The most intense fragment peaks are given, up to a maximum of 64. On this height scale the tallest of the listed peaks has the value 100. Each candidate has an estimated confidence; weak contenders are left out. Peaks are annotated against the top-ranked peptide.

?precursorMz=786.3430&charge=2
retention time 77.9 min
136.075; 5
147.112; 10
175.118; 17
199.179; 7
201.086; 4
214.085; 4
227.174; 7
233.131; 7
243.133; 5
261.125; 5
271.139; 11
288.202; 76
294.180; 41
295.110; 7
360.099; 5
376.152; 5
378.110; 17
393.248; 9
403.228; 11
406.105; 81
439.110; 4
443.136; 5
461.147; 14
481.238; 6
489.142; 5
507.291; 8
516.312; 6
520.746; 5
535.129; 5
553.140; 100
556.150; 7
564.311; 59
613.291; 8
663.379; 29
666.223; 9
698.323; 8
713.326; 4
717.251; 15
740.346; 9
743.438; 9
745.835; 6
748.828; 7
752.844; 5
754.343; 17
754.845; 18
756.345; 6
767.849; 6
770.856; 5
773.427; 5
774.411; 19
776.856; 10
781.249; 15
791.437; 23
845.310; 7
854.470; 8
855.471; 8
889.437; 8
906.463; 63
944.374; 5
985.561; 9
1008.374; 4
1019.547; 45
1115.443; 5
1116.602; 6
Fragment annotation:
* 147.11 = y1+
* 294.18 = y2+
* 393.25 = y3+
* 507.29 = y4+
* 564.31 = y5+
* 663.38 = y6+
* 791.44 = y7+
* 906.46 = y8+
* 1019.55 = y9+
* 406.11 = b3+
* 553.14 = b4+
* 666.22 = b5+
* 781.25 = b6+
* 1008.37 = b8+
* 774.41 = y7-NH3+
* 889.44 = y8-NH3+
* 489.14 = b4-CH4SO+
* 535.13 = b4-H2O+
* 717.25 = b6-CH4SO+
* 845.31 = b7-CH4SO+
* 944.37 = b8-CH4SO+
* 1115.44 = b10-CH4SO+
* 378.11 = a3+
* 754.34 = p-CH4SO++
* 233.13 = M[Oxidation]L-CO internal
* 261.13 = M[Oxidation]L internal
* 271.14 = VGN internal
* 295.11 = FM[Oxidation] internal
* 376.15 = M[Oxidation]LD internal
* 754.85 = p-CH4SO++ isotope
Interpretation: C[Pyro-carbamidomethyl]DFM[Oxidation]LDQVGNVFK
Conf.: 70%

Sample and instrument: Digestion of the proteins employed trypsin. Measured on Orbitrap Fusion Lumos (HCD).